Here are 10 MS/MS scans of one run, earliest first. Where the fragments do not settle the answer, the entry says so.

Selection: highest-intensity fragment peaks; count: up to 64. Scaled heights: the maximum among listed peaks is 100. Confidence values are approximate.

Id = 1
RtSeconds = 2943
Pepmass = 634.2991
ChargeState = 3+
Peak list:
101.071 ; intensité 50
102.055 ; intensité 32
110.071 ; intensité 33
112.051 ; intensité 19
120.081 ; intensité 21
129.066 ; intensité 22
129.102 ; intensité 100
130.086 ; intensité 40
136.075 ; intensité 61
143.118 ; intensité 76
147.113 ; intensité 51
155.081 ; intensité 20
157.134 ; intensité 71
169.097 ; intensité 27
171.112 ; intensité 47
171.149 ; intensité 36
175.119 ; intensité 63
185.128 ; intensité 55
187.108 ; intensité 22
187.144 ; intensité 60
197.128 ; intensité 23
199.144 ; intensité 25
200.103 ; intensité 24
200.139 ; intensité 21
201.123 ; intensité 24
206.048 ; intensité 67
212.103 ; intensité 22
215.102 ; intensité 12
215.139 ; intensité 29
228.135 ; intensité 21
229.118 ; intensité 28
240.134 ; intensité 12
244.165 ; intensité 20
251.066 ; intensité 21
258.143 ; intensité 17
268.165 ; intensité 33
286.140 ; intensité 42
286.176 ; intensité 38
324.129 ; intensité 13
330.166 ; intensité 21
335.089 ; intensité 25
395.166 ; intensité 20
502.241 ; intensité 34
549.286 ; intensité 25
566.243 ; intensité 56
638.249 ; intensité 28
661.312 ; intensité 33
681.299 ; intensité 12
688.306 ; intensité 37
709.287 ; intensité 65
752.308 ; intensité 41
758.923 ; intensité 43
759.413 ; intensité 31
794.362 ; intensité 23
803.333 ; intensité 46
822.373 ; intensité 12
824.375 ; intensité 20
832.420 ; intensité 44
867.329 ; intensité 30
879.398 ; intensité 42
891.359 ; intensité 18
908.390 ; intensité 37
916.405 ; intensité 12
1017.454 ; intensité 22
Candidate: ADHAGEGAIGINNNNYNR at M+1, probability 90%
Peak identities: 709.287 = b8, 175.119 = y1, 136.075 = Imm-Y, 879.398 = b10, 908.390 = y7, 110.071 = Imm-H, 102.055 = Imm-E, 638.249 = b7, 794.362 = y6, 395.166 = b4, 891.359 = y7-NH3, 324.129 = b3, 822.373 = b9

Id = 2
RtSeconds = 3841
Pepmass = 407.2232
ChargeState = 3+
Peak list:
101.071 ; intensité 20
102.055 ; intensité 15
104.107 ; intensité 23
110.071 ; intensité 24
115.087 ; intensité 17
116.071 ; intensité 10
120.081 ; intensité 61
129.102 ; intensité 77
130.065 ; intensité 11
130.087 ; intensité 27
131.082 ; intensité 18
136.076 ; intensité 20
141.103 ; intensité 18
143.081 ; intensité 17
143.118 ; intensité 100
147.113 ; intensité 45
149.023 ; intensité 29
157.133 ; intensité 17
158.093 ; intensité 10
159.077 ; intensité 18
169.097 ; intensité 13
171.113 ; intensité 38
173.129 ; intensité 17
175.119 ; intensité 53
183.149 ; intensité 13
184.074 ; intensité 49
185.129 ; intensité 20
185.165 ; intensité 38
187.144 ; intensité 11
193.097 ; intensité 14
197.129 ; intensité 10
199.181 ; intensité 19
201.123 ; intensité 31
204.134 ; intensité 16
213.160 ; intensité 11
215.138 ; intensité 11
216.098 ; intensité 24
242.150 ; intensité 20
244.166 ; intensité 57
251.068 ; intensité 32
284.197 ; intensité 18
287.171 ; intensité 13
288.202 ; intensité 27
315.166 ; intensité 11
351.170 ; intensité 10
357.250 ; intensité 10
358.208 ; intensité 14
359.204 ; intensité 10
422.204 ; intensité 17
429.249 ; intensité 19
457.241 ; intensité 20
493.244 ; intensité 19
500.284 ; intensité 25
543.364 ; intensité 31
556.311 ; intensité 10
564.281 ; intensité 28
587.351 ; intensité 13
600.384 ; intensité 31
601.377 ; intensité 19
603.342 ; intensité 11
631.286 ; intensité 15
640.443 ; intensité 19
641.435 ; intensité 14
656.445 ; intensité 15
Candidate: SQVAAVVAAAM[+15.9949]GK at M+1, probability 99%
Peak identities: 129.102 = y1-H2O, 147.113 = y1, 564.281 = y6, 130.087 = y1-NH3, 500.284 = y6-CH4SO, 216.098 = b2, 101.071 = Imm-Q, 457.241 = b5, 493.244 = y5, 429.249 = a5, 422.204 = y4, 204.134 = y2, 358.208 = y4-CH4SO, 287.171 = a3, 315.166 = b3, 351.170 = y3, 556.311 = b6

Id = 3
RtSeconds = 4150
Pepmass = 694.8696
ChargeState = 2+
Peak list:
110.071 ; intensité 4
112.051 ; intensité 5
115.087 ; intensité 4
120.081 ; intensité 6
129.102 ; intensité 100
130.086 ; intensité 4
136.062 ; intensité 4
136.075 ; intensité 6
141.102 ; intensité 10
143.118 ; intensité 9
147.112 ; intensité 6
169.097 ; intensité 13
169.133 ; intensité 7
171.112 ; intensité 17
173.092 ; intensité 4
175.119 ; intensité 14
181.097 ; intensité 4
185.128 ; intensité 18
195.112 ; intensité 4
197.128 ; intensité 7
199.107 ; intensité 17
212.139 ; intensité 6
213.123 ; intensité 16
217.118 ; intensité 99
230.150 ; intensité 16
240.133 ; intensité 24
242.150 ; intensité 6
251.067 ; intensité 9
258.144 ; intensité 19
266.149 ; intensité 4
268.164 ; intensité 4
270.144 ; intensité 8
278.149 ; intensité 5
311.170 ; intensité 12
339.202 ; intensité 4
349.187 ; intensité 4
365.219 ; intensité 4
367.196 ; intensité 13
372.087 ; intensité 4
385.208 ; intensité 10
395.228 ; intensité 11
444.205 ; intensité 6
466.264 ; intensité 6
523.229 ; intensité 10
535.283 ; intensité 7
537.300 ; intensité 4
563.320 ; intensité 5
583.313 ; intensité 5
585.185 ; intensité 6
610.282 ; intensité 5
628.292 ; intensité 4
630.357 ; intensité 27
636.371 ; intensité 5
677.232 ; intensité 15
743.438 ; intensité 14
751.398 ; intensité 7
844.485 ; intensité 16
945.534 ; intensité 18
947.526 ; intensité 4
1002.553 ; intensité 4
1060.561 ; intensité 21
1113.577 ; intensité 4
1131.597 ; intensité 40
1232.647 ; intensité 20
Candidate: [+57.0215]-VTADTTLGAEVVR, probability 80%; alternatively anything else, probability 20%
Peak identities: 129.102 = a1, 1131.597 = y11, 630.357 = y6, 240.133 = b2-H2O, 1060.561 = y10, 1232.647 = y12, 258.144 = b2, 945.534 = y9, 171.112 = internal LG, 844.485 = y8, 230.150 = a2, 175.119 = y1, 743.438 = y7, 311.170 = b3-H2O, 143.118 = internal LG-CO, 242.150 = internal LGA, 444.205 = b4, 1113.577 = y11-H2O, 628.292 = b6-H2O, 173.092 = internal TA

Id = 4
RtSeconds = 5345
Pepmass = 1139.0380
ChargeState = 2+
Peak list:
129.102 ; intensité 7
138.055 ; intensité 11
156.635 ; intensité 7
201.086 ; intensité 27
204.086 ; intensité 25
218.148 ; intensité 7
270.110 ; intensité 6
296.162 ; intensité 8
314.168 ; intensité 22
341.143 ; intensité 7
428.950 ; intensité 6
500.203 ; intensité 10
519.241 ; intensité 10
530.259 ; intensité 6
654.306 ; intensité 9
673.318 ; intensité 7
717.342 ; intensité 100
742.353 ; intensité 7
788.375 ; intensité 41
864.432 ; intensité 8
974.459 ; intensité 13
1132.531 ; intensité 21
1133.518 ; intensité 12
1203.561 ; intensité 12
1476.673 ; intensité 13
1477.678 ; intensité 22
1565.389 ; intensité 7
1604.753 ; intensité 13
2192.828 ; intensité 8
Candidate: EALESAAGATTAAGTWAPTADDAK at M+1, probability 90%
Peak identities: 717.342 = y7, 788.375 = y8, 201.086 = b2, 1477.678 = y15 isotope, 314.168 = b3, 1132.531 = y11, 1476.673 = y15, 1604.753 = y17, 974.459 = y9, 1203.561 = y12, 519.241 = y5, 654.306 = b7-H2O, 296.162 = b3-H2O, 129.102 = y1-H2O, 218.148 = y2

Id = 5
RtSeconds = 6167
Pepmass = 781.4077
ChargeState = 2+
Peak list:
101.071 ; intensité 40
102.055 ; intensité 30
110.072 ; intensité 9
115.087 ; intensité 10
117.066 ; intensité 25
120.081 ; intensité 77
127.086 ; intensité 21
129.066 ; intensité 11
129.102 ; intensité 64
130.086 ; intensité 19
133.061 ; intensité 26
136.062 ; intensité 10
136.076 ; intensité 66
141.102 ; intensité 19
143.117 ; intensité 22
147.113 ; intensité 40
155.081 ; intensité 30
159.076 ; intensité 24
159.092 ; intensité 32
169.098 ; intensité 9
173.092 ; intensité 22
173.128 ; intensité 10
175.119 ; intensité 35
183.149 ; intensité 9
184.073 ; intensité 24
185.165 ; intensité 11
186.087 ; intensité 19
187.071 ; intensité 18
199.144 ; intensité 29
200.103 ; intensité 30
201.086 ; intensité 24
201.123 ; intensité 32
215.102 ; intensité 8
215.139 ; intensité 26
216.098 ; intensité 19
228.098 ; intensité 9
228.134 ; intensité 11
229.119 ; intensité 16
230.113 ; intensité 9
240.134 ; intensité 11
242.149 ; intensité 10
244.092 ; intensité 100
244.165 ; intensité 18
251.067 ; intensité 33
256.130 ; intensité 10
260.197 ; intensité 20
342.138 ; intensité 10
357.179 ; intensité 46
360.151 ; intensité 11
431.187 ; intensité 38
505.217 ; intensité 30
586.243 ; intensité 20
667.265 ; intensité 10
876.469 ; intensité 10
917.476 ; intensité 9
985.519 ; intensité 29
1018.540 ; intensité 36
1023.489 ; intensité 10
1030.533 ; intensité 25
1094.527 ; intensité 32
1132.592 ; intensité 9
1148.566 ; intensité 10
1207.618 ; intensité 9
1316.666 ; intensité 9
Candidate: [+57.0215]-STNALTDEAQTLLK, probability 40%; alternatively anything else, probability 60%
Peak identities: 129.102 = y1-H2O, 101.071 = Imm-Q, 147.113 = y1, 431.187 = b4, 1018.540 = y9, 102.055 = Imm-E, 117.066 = a1, 260.197 = y2, 130.086 = y1-NH3, 360.151 = b3, 342.138 = b3-H2O, 228.098 = b2-H2O

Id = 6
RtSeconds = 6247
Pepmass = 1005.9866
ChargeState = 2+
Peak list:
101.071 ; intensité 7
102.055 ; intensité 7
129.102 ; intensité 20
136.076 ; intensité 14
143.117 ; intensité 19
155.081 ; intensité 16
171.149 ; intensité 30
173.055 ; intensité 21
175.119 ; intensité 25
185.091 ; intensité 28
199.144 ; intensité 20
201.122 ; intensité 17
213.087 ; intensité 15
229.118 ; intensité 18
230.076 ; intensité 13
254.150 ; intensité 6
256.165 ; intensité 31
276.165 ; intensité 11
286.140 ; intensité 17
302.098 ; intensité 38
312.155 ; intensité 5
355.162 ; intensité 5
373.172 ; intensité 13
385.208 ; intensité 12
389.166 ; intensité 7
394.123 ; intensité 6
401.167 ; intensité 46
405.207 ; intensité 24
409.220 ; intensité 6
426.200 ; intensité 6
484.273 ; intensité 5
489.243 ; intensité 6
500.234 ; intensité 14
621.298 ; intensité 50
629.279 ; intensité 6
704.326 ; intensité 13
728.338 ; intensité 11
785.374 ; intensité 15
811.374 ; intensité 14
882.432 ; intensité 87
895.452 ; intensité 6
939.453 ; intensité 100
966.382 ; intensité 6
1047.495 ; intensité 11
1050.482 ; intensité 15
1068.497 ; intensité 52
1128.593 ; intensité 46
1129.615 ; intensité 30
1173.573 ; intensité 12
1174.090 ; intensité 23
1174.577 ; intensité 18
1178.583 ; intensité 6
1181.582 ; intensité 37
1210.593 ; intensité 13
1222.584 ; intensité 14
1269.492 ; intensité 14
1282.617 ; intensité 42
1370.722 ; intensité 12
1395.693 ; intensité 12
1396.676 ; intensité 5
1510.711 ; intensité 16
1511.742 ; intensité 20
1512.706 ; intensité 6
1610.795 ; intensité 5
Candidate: GDEVVDLTIEGPPPADETR at M+1, probability 99%
Peak identities: 939.453 = y9, 882.432 = y8, 1068.497 = y10, 401.167 = b4, 1282.617 = y12, 302.098 = b3, 1181.582 = y11, 171.149 = internal VV-CO, 175.119 = y1, 405.207 = y3, 173.055 = b2, 199.144 = internal VV, 229.118 = internal EV, 201.122 = internal EV-CO, 1510.711 = y14, 155.081 = internal GP, 785.374 = y7, 1050.482 = y10-H2O, 500.234 = b5, 811.374 = b8-H2O, 373.172 = a4, 1395.693 = y13, 728.338 = b7, 276.165 = y2, 102.055 = Imm-E

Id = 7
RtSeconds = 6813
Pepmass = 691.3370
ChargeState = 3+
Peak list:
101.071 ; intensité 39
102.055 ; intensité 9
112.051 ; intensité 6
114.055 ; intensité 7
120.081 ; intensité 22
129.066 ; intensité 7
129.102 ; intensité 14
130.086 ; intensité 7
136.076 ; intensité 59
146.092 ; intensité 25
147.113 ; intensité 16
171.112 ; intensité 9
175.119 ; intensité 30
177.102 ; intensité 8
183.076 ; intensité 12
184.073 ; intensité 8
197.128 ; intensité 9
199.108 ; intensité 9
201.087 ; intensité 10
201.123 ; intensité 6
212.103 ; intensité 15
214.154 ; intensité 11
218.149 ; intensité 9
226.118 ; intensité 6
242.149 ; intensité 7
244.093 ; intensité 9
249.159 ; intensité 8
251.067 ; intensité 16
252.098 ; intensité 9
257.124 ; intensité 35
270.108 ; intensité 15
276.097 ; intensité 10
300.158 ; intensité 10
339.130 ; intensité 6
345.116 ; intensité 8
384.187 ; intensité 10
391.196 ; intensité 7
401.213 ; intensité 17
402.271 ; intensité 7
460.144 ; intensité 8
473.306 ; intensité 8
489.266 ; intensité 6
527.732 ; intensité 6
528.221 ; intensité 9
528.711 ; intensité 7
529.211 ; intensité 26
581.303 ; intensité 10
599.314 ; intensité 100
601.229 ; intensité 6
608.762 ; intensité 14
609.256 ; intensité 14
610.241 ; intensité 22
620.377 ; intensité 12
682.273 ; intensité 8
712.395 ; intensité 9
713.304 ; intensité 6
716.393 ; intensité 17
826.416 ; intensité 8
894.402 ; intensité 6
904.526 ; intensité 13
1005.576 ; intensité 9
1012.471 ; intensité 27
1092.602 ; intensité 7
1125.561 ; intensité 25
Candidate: IYNLM[+15.9949]DQVDSYIPTPER at M+2, probability 85%; alternatively anything else, probability 15%
Peak identities: 599.314 = y5, 136.076 = Imm-Y, 101.071 = Imm-Q, 175.119 = y1, 401.213 = y3, 384.187 = y3-NH3, 581.303 = y5-H2O, 300.158 = y5^2+, 102.055 = Imm-E, 712.395 = y6, 249.159 = a2, 391.196 = b3, 894.402 = b7

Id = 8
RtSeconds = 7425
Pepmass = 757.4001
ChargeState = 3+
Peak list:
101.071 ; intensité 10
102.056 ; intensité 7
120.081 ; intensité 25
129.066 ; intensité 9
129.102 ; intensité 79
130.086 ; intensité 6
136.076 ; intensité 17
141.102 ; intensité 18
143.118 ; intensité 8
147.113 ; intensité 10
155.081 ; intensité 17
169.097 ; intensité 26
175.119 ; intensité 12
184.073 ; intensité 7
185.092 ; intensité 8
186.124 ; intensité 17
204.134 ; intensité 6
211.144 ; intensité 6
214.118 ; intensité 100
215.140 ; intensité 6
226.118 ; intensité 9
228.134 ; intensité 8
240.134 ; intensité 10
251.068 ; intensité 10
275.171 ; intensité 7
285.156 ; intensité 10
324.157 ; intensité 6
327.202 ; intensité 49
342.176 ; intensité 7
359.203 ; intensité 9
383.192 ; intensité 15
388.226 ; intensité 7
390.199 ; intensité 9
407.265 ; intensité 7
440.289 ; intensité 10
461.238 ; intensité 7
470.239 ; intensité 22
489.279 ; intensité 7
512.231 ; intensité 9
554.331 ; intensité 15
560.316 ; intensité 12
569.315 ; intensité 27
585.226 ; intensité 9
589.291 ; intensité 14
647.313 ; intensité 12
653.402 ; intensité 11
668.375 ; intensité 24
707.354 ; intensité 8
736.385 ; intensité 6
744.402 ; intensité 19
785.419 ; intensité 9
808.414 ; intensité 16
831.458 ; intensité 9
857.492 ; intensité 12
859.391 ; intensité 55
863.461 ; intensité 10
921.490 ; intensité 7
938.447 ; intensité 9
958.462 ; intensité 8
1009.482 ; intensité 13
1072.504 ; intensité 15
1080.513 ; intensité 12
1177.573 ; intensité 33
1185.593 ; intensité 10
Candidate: [+57.0215]-VGAGQVVPGLDEGLLTM[+15.9949]ATGGVR, probability 75%; alternatively anything else, probability 25%
Peak identities: 214.118 = b2, 129.102 = a1, 327.202 = internal QVV, 569.315 = b6, 668.375 = b7, 470.239 = b5, 744.402 = y8-CH4SO, 186.124 = a2, 383.192 = internal PGLD, 560.316 = y6, 175.119 = y1, 101.071 = Imm-Q, 285.156 = b3, 707.354 = y7, 921.490 = y9, 102.056 = Imm-E, 342.176 = b4, 489.279 = y5, 388.226 = y4, 461.238 = y9^2+

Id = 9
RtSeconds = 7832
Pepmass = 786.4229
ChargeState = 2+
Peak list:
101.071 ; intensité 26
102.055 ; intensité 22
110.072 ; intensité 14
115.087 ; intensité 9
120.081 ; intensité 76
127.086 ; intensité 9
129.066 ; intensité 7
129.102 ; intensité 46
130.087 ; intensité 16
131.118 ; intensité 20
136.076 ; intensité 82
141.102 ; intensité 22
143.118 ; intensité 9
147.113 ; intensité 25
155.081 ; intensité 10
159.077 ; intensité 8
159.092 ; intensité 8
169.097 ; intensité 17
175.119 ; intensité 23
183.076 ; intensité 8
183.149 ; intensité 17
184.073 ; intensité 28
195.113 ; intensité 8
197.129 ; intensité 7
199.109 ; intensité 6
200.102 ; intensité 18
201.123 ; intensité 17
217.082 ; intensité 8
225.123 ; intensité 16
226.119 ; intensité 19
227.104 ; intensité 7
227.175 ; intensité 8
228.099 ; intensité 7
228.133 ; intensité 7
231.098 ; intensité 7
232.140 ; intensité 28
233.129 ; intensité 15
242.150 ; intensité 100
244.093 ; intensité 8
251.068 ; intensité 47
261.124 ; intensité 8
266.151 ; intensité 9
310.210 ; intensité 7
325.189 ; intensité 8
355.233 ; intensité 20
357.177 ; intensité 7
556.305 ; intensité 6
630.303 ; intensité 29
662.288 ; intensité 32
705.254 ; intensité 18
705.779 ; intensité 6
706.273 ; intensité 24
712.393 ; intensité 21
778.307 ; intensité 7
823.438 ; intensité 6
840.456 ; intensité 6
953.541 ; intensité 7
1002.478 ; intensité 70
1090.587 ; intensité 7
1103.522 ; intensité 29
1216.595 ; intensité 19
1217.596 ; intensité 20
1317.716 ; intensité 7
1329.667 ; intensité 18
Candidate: LQLLTPFQPWDGR at M+1, probability 99%
Peak identities: 242.150 = b2, 120.081 = Imm-F, 1002.478 = y8, 1103.522 = y9, 630.303 = y5, 232.140 = y2, 101.071 = Imm-Q, 175.119 = y1, 355.233 = b3, 225.123 = b2-NH3, 159.092 = Imm-W

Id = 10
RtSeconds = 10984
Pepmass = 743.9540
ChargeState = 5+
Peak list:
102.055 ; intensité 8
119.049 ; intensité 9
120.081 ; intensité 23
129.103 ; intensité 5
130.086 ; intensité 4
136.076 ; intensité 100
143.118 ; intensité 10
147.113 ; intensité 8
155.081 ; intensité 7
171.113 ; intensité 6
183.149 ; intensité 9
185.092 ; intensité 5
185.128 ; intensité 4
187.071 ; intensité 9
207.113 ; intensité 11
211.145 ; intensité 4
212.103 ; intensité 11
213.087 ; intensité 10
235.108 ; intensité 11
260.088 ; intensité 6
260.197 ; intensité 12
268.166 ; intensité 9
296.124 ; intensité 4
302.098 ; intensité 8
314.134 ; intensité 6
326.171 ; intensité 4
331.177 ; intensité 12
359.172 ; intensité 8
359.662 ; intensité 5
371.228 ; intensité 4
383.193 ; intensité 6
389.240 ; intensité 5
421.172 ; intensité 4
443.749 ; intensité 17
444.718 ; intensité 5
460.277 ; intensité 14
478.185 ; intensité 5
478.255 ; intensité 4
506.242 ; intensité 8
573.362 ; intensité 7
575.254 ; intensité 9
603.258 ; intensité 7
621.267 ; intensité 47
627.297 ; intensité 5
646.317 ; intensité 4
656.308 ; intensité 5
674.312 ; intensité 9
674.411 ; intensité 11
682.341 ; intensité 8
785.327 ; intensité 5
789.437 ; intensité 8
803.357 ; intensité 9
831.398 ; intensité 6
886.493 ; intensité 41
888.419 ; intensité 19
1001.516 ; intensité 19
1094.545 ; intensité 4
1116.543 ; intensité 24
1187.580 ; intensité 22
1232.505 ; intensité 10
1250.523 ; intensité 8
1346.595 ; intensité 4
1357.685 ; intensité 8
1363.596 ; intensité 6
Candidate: YAGEGPVETSGDSLYPGGFFDPLGLADDPDTLAELK at M+2, probability 99%
Peak identities: 136.076 = Imm-Y, 621.267 = internal PGGFFD, 886.493 = y8, 1116.543 = y10, 120.081 = Imm-F, 1187.580 = y11, 1001.516 = y9, 443.749 = y8^2+, 460.277 = y4, 260.197 = y2, 674.411 = y6, 207.113 = a2, 235.108 = b2, 212.103 = internal PGG, 213.087 = internal DP, 143.118 = internal LG-CO, 1232.505 = b13-H2O, 268.166 = internal PLG, 674.312 = b7, 187.071 = internal GE, 183.149 = internal PL-CO, 803.357 = b8, 1357.685 = y13, 302.098 = internal ADD, 789.437 = y7, 359.172 = internal PGGF, 102.055 = Imm-E, 506.242 = internal PGGFF, 147.113 = y1, 1250.523 = b13, 573.362 = y5, 155.081 = internal GP, 171.113 = internal LG, 260.088 = internal SGD, 383.193 = internal EGPV, 1363.596 = b14, 314.134 = internal PDT, 627.297 = internal PDTLAE, 185.092 = internal DP-CO, 389.240 = y3, 129.103 = y1-H2O, 656.308 = b7-H2O, 371.228 = y3-H2O, 1094.545 = y21^2+, 296.124 = internal PDT-H2O, 211.145 = internal PL, 130.086 = y1-NH3, 421.172 = b4, 646.317 = a7, 185.128 = internal LA, 326.171 = internal PVE

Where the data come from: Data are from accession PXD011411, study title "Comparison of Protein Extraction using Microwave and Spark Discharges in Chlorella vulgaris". organism=Chlorella vulgaris. Pellets bead-homogenised in TRIS/NaCl/TCEP buffer with CHAPS rinse; acetone precipitation, TCEP reduction, iodoacetamide alkylation, trypsin digestion, C18 stage-tip desalting; nano-LC reversed-phase C18 245 min gradient on Q Exactive, DDA Top10 HCD, label-free. The sample: material: whole cells; treatment: spark discharge; extract: pellet; time: directly processed. Proteins were proteolysed with trypsin. Acquisition details: instrument Q Exactive, fragmentation HCD.